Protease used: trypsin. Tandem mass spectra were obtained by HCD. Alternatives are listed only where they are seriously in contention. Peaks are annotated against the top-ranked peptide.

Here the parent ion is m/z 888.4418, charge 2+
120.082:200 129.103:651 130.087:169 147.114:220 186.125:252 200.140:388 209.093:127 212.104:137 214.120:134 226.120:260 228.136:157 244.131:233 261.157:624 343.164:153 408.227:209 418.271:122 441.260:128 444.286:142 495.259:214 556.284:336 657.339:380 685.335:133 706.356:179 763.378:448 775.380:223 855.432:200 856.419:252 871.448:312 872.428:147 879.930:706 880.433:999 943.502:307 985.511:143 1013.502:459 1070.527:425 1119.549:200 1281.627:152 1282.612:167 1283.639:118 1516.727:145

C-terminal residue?
Lysine, i.e. K.

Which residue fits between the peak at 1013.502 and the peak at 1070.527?
Subtraction gives 57.025, which matches the residue mass of glycine (G) (57.021).

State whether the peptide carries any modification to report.
No reportable modification.

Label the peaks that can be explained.
y1 147.114
y2 261.157
y3 408.227
y4 495.259
y6 706.356
y7 763.378
y11 1119.549
b2 228.136
b4 441.260
b5 556.284
b6 657.339
b8 855.432
b10 1013.502
b11 1070.527
b13 1281.627
y1-H2O 129.103
y1-NH3 130.087
y2-NH3 244.131
a2 200.140
a10 985.511
p-NH3++ 879.930
int(PN) 212.104
int(AGP) 226.120
imm. F 120.082
p-NH3++ isotope 880.433

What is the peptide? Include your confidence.
- NIGRDTPTSAGPNSFNK (99%)